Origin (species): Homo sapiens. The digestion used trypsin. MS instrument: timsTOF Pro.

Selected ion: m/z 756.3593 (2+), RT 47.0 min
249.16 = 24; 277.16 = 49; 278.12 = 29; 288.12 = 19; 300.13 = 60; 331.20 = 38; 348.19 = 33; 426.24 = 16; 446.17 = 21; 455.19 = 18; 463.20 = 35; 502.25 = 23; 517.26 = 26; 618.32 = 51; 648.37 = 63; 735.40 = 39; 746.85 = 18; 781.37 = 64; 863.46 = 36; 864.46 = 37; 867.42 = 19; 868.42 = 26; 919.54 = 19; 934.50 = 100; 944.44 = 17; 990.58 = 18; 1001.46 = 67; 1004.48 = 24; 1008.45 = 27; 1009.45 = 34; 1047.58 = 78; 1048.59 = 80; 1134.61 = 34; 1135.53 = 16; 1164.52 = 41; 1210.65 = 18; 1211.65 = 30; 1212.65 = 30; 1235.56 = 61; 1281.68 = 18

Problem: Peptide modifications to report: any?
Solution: No, none.

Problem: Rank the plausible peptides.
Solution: LYAYGYYTGEPSK [0.99]

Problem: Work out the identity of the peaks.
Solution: y9 at 1001.46, y7 at 781.37, y11 at 1235.56, b2 at 277.16, y10 at 1164.52, y3 at 331.20, b3 at 348.19, y5 at 517.26, a2 at 249.16, TGE internal at 288.12, YAYG internal at 455.19, y8 at 944.44

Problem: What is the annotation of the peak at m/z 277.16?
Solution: The ion b2 gives the peak at m/z 277.16; it corresponds to the first 2 residues (LY), charge 1+.